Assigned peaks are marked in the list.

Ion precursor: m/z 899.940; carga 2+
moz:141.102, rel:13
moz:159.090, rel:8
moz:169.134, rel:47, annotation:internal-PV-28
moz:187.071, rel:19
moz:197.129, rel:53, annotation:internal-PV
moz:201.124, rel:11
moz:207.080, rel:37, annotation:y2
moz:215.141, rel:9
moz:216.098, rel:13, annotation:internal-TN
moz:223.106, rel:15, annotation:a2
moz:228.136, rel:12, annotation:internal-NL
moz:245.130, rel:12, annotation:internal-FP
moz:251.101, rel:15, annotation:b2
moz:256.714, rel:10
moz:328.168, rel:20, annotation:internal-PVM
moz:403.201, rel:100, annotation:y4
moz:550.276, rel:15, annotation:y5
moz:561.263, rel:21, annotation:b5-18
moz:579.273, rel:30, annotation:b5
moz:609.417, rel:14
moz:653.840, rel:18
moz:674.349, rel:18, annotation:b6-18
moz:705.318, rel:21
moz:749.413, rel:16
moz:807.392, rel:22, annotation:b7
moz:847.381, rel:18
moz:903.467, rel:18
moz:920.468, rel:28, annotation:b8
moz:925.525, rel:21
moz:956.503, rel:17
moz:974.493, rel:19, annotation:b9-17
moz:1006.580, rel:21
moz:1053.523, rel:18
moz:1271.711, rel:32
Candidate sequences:
1) SYTNLLDLASGNFPVMG	0.90
PTMs: none; Calculated monoisotopic mass: 1797.8607 Da; Matched intensity: 63%; Bond coverage: 7 of 16

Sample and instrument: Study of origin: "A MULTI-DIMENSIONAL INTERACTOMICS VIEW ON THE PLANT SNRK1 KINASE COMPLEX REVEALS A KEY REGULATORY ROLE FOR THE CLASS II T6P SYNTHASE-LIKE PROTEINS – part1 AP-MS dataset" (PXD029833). The sample originates from Arabidopsis thaliana. Digested with trypsin.